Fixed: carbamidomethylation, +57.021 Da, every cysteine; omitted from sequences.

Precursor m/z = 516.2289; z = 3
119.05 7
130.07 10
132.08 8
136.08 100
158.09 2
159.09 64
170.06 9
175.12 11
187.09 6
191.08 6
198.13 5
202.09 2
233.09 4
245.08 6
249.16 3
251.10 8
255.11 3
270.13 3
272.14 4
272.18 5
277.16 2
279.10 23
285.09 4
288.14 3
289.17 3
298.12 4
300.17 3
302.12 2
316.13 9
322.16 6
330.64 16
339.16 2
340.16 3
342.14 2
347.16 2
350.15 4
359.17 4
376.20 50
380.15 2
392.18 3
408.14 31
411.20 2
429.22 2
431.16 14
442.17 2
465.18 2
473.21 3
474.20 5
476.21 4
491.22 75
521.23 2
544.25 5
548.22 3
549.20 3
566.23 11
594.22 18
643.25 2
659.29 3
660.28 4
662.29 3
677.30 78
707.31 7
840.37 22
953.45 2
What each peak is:
  175.12 y1 +R
  289.17 y2 +N
  376.20 y3 +S
  491.22 y4 +D
  677.30 y5 +W
  339.16 y5²⁺
  840.37 y6 +Y
  953.45 y7 +I
  279.10 b2 +YD
  408.14 b3 +E
  594.22 b4 +W
  707.31 b5 +I
  158.09 y1-NH3
  272.14 y2-NH3
  359.17 y3-NH3
  473.21 y4-H2O
  474.20 y4-NH3
  659.29 y5-H2O
  660.28 y5-NH3
  330.64 y5-NH3²⁺
  251.10 a2
  380.15 a3
  566.23 a4
  202.09 internal-SN
  245.08 internal-DE
  249.16 internal-IY-CO
  272.18 internal-WI-CO
  277.16 internal-IY
  288.14 internal-EW-CO
  298.12 internal-EW-H2O
  300.17 internal-WI
  316.13 internal-EW
  322.16 internal-YW-CO
  350.15 internal-YW
  411.20 internal-EWI-H2O
  429.22 internal-EWI
  431.16 internal-DEW
  465.18 internal-YWD
  544.25 internal-DEWI
  136.08 immonium Y
  159.09 immonium W
Peptide matches:
#1 YDEWIYWDSNR - high, 99%
Mods: none
Elemental formula: C72H91N17O22
Error: +8.0 ppm
Protein: PHD finger protein 20-like protein 1 (PHF20L1, A8MW92)
Protein positions: 54-64
Measured neutral mass: 1545.665 Da
Stretches of unproven order: Y1-D2

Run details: Organism of origin: Homo sapiens. The protease here was trypsin. Fragmentation = HCD.